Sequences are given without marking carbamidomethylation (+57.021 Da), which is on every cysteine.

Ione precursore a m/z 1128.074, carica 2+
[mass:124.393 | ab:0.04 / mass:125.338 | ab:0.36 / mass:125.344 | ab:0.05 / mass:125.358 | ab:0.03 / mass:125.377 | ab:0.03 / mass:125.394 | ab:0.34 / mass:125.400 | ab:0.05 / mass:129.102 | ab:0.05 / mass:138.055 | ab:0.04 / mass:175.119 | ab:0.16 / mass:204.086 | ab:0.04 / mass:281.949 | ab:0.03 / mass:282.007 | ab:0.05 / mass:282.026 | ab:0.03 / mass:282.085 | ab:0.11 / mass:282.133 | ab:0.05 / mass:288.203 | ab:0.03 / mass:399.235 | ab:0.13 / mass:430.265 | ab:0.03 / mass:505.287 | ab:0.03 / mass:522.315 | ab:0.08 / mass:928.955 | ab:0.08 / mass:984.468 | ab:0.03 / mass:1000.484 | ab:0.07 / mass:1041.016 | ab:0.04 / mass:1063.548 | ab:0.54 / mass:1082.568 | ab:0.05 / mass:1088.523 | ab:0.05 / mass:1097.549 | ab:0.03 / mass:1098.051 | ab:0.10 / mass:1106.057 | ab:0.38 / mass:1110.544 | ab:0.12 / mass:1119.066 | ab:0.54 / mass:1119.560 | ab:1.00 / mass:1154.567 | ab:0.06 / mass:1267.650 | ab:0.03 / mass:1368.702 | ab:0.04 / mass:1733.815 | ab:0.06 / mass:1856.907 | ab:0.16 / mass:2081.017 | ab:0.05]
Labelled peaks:
175.119 → y1 +R
288.203 → y2 +L
522.315 → y4 +PH
1154.567 → y10
1267.650 → y11 +I
1368.702 → y12 +T
1856.907 → y17
928.955 → y17^2+
1063.548 → y19^2+ +IR
399.235 → b3 +EIR
1733.815 → b16
984.468 → b18^2+ +PH
2081.017 → b19 +L
1041.016 → b19^2+
505.287 → y4-NH3
1119.066 → prec-H2O^2+
1119.560 → prec-NH3^2+
Sequences that fit:
1) EIRPGGNYTITCVGNTPHLR, strong, 90%
Modifications: only the fixed ones
Molecular formula: C96H155N31O30S
Share of listed intensity explained: 59%
Bond coverage: 8 of 19
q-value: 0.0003
Source protein: Titin (TTN, Q8WZ42)
Taxon: Homo sapiens
Neutral mass: 2254.133 Da

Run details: In terms of species, the sample is from Homo sapiens. Recorded for this sample: material: right atrium biopsy; clinical group: mitral valve regurgitation; fraction: 10. The peptides come from proteins digested with trypsin. Run on Q Exactive, fragmented with HCD.